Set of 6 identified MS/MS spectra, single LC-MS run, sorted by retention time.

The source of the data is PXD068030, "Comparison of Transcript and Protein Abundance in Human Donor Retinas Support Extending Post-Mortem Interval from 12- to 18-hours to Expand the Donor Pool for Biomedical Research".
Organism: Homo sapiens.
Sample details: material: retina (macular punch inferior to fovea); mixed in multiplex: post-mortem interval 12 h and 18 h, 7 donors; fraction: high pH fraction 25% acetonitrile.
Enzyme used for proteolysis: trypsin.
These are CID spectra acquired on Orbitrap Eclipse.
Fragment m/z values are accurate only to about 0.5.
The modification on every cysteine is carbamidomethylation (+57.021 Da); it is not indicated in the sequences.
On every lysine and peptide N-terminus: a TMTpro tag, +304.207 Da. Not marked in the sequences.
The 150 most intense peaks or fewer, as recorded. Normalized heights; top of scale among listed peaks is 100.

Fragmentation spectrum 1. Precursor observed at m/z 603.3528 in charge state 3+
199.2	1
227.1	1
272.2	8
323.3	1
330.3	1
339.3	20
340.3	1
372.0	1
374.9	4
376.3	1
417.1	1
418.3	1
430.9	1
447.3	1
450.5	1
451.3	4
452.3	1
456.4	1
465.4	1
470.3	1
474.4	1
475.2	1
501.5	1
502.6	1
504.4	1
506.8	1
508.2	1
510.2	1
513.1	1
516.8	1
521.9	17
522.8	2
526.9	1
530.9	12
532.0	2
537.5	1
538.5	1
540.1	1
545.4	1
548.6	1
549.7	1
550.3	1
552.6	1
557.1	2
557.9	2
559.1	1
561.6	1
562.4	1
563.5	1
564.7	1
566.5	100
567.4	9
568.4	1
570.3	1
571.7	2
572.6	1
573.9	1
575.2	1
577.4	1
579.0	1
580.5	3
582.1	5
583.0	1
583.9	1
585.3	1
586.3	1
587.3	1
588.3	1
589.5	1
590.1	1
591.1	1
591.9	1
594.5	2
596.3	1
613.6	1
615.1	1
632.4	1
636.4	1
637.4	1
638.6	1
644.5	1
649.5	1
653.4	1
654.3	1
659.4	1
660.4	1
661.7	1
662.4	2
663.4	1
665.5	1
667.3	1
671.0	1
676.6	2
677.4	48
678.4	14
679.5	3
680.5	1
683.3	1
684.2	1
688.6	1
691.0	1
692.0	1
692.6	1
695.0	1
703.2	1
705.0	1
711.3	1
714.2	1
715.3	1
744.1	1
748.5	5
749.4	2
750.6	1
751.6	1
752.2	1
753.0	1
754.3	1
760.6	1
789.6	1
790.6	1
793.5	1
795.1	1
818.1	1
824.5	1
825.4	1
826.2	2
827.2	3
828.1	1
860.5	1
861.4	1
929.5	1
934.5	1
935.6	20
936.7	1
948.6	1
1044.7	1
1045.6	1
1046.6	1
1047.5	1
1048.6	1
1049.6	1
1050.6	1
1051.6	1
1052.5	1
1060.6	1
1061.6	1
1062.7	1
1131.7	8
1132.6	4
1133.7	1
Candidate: AASQPTSLAPEK
Conf.: fairly high, 90%
Precursor error: +1.6 ppm; Share of listed intensity explained: 65%; Taxon: Homo sapiens; Neutral mass: 1807.037 Da; Order not shown by the fragments: A1-L8
Assignments: 451.3 = y(1), 580.5 = y(2), 677.4 = y(3), 339.3 = y(3)++, 748.5 = y(4), 374.9 = y(4)++, 530.9 = b(8)++, 1131.7 = b(9), 566.5 = b(9)++, 521.9 = b(8)-H2O++, 452.3 = y(1) M+1, 678.4 = y(3) M+1, 749.4 = y(4) M+1, 1132.6 = b(9) M+1

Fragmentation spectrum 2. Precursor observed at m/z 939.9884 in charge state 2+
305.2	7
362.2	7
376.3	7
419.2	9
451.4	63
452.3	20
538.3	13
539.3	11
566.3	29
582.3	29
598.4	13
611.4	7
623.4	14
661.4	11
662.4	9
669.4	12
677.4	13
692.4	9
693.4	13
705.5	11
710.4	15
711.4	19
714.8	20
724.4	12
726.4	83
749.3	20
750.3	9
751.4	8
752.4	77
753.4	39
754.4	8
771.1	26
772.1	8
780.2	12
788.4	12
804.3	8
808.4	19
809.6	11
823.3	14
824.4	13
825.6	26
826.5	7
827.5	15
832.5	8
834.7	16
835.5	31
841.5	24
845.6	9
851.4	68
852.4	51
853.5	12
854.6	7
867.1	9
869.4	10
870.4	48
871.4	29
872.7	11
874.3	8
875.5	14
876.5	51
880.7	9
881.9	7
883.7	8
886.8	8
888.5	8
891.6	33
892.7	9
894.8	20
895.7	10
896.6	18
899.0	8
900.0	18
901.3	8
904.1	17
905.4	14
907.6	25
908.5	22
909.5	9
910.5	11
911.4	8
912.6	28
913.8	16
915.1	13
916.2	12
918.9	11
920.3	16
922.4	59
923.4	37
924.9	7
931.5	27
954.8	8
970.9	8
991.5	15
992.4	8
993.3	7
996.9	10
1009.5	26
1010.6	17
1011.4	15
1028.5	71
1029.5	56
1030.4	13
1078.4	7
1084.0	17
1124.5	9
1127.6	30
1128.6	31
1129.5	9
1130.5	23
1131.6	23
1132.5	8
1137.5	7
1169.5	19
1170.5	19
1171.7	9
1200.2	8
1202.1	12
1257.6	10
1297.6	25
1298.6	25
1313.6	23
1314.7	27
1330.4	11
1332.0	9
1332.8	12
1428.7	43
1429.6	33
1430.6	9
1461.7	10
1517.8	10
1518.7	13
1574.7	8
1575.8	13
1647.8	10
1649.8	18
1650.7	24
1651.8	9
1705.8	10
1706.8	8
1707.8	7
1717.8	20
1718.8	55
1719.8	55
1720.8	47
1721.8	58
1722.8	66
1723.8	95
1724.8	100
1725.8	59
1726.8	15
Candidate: GGFGEVSACQMK
Conf.: high, 99%
Precursor error: -0.1 ppm; Share of listed intensity explained: 29%; Taxon: Homo sapiens; Neutral mass: 1877.962 Da; Order not shown by the fragments: S7-A8
Assignments: 451.4 = y(1), 582.3 = y(2), 710.4 = y(3), 870.4 = y(4), 1028.5 = y(6), 1127.6 = y(7), 1313.6 = y(9), 1517.8 = y(11), 362.2 = b(1), 419.2 = b(2), 566.3 = b(3), 623.4 = b(4), 752.4 = b(5), 851.4 = b(6), 1009.5 = b(8), 1169.5 = b(9), 1297.6 = b(10), 1428.7 = b(11), 692.4 = y(3)-H2O, 693.4 = y(3)-NH3, 991.5 = b(8)-H2O, 538.3 = a(3), 724.4 = a(5), 452.3 = y(1) M+1, 753.4 = b(5) M+1, 871.4 = y(4) M+1, 992.4 = b(8)-H2O M+1, 1010.6 = b(8) M+1, 1029.5 = y(6) M+1, 1298.6 = b(10) M+1, 1429.6 = b(11) M+1

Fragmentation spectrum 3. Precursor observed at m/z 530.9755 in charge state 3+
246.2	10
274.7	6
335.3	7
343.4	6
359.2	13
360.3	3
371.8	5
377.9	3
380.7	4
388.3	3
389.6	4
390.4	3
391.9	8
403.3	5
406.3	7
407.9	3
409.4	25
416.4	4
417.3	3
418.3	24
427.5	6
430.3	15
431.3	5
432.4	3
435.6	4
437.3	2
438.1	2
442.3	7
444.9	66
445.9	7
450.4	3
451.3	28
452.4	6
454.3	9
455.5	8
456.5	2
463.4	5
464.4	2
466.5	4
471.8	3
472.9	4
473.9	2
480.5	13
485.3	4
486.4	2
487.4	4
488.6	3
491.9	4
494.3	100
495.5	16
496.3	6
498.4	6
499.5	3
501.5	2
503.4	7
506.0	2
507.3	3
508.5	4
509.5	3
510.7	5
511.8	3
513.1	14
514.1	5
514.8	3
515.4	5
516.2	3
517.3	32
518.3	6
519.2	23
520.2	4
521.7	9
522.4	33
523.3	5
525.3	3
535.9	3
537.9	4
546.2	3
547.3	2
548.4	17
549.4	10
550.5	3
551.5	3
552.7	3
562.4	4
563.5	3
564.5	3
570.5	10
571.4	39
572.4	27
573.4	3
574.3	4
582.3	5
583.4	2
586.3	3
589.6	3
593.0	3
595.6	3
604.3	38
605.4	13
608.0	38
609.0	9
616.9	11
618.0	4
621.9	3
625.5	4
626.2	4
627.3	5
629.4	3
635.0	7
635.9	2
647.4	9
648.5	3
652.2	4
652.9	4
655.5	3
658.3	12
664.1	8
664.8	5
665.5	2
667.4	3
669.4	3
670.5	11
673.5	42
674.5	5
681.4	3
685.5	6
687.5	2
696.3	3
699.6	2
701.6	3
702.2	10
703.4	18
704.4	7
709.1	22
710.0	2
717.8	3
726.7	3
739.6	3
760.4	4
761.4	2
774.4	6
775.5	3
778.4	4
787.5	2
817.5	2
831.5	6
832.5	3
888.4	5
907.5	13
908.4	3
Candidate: TPGSLGAVSSALAR
Conf.: fairly high, 90%
Precursor error: -0.9 ppm; Share of listed intensity explained: 39%; Taxon: Homo sapiens; Neutral mass: 1589.905 Da; Order not shown by the fragments: G3-S4
Assignments: 246.2 = y(2), 359.2 = y(3), 430.3 = y(4), 517.3 = y(5), 604.3 = y(6), 703.4 = y(7), 774.4 = y(8), 831.5 = y(9), 406.3 = b(1), 503.4 = b(2), 647.4 = b(4), 817.5 = b(6), 444.9 = b(7)++, 494.3 = b(8)++, 616.9 = b(11)++, 673.5 = b(12)++, 709.1 = b(13)++, 608.0 = b(11)-H2O++, 360.3 = y(3) M+1, 431.3 = y(4) M+1, 518.3 = y(5) M+1, 605.4 = y(6) M+1, 648.5 = b(4) M+1, 704.4 = y(7) M+1, 775.5 = y(8) M+1, 832.5 = y(9) M+1

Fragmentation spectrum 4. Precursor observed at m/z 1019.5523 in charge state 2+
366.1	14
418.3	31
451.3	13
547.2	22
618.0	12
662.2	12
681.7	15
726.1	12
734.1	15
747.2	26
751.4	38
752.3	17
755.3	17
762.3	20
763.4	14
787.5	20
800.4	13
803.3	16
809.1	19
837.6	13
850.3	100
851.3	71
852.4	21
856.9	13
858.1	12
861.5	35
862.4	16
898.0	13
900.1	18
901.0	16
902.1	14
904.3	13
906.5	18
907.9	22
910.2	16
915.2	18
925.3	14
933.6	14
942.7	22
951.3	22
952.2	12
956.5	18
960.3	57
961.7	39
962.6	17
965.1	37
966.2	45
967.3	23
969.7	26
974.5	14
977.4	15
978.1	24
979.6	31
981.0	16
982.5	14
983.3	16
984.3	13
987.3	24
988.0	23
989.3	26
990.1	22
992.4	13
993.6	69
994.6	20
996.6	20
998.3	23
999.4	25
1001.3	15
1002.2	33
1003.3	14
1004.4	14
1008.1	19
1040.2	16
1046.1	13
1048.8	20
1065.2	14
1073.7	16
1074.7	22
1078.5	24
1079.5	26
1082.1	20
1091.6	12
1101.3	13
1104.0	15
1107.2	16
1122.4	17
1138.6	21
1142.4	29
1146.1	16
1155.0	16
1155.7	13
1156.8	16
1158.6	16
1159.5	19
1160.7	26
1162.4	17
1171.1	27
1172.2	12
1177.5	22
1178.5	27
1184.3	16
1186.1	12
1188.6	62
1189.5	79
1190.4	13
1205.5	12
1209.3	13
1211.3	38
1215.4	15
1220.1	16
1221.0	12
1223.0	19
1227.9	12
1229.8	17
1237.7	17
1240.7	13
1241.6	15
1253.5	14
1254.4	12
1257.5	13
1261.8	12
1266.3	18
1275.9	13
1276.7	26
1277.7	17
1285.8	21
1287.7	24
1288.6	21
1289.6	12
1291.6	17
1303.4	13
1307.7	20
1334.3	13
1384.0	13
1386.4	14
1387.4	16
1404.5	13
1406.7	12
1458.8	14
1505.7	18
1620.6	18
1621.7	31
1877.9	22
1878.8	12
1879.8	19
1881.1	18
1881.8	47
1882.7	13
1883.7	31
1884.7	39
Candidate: LSQEVVLDVGCPYVR
Conf.: high, 99%
Precursor error: +0.5 ppm; Share of listed intensity explained: 20%; Taxon: Homo sapiens; Neutral mass: 2037.090 Da; Order not shown by the fragments: S2-E4, G10-R15
Assignments: 751.4 = y(6), 850.3 = y(7), 965.1 = y(8), 1078.5 = y(9), 1177.5 = y(10), 1276.7 = y(11), 1620.6 = y(14), 418.3 = b(1), 762.3 = b(4), 861.5 = b(5), 960.3 = b(6), 1188.6 = b(8), 1287.7 = b(9), 752.3 = y(6) M+1, 851.3 = y(7) M+1, 862.4 = b(5) M+1, 1277.7 = y(11) M+1, 1288.6 = b(9) M+1

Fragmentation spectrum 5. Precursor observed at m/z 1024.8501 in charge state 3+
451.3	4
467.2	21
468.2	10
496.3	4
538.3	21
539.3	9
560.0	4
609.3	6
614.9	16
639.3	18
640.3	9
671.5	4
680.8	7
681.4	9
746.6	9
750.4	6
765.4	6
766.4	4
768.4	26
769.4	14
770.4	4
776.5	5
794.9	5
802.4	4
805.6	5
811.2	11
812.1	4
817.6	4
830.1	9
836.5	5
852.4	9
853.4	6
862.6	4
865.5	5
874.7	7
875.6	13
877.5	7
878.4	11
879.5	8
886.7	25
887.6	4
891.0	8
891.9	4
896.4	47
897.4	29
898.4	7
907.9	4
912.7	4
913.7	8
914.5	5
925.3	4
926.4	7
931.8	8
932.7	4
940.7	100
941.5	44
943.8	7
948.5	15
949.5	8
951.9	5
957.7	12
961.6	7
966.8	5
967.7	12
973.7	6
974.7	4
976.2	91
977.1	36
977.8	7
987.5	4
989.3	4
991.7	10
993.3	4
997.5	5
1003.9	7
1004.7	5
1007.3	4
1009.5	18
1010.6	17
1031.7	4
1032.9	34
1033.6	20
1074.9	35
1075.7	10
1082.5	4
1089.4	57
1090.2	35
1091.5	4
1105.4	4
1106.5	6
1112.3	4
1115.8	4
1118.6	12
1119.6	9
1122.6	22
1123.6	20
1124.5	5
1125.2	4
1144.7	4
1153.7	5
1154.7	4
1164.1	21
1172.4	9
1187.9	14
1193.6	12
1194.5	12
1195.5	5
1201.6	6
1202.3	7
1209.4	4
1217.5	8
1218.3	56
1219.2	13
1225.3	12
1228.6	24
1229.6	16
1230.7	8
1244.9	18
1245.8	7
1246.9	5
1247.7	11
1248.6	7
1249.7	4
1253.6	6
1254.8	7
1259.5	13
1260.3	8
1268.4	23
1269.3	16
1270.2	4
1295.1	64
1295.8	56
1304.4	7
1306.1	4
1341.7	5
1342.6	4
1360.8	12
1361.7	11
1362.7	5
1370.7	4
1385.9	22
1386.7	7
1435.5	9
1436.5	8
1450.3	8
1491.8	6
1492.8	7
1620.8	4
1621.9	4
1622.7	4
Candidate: TNQQTAGLEIMEQMALLQETAYER
Conf.: high, 99%
Precursor error: +1.8 ppm; Share of listed intensity explained: 37%; Taxon: Homo sapiens; Neutral mass: 3071.528 Da; Order not shown by the fragments: T1-Q4, G7-L8, Q13-M14, Y22-R24
Assignments: 467.2 = y(3), 538.3 = y(4), 639.3 = y(5), 768.4 = y(6), 896.4 = y(7), 1009.5 = y(8), 1122.6 = y(9), 1193.6 = y(10), 776.5 = b(4), 877.5 = b(5), 948.5 = b(6), 1118.6 = b(8), 1247.7 = b(9), 1360.8 = b(10), 1491.8 = b(11), 1620.8 = b(12), 811.2 = b(12)++, 940.7 = b(14)++, 976.2 = b(15)++, 1032.9 = b(16)++, 1089.4 = b(17)++, 1217.5 = b(19)++, 750.4 = y(6)-H2O, 878.4 = y(7)-H2O, 987.5 = b(7)-H2O, 539.3 = y(4) M+1, 640.3 = y(5) M+1, 769.4 = y(6) M+1, 897.4 = y(7) M+1, 949.5 = b(6) M+1, 1119.6 = b(8) M+1, 1248.6 = b(9) M+1, 1361.7 = b(10) M+1, 1621.9 = b(12) M+1

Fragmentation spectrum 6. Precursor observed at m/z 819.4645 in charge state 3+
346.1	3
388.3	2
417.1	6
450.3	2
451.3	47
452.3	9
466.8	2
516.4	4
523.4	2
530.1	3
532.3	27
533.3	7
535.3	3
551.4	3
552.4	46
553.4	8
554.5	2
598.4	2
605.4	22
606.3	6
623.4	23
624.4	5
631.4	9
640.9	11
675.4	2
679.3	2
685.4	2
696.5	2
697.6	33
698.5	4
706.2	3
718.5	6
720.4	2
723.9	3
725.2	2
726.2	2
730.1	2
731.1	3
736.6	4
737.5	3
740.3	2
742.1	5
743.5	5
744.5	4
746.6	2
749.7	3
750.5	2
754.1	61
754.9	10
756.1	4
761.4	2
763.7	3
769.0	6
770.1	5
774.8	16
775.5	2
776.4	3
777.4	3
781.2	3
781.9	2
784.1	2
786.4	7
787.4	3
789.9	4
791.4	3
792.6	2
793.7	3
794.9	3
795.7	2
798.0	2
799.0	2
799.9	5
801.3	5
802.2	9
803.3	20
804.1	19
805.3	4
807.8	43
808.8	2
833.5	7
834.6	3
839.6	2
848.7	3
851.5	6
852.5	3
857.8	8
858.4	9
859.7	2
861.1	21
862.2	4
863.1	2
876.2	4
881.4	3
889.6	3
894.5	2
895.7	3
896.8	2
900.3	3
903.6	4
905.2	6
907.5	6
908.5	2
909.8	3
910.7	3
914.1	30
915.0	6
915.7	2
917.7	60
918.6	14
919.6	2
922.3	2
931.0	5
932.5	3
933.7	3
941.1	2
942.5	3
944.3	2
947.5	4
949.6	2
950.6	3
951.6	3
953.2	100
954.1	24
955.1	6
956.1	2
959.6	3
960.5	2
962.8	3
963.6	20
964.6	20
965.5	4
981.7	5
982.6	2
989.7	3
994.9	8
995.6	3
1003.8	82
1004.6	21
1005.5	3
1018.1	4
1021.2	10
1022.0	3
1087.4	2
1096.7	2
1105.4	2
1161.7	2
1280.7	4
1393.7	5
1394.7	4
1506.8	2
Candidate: VLEDQFDEIIVDIATK
Conf.: high, 98%
Precursor error: +0.4 ppm; Share of listed intensity explained: 51%; Taxon: Homo sapiens; Neutral mass: 2455.372 Da; Order not shown by the fragments: V1-D4, F6-E8
Assignments: 451.3 = y(1), 552.4 = y(2), 623.4 = y(3), 736.6 = y(4), 851.5 = y(5), 950.6 = y(6), 532.3 = y(7)++, 761.4 = b(4), 889.6 = b(5), 1280.7 = b(8), 640.9 = b(8)++, 1393.7 = b(9), 697.6 = b(9)++, 1506.8 = b(10), 754.1 = b(10)++, 803.3 = b(11)++, 861.1 = b(12)++, 917.7 = b(13)++, 953.2 = b(14)++, 1003.8 = b(15)++, 605.4 = y(3)-H2O, 452.3 = y(1) M+1, 553.4 = y(2) M+1, 606.3 = y(3)-H2O M+1, 624.4 = y(3) M+1, 737.5 = y(4) M+1, 852.5 = y(5) M+1, 1394.7 = b(9) M+1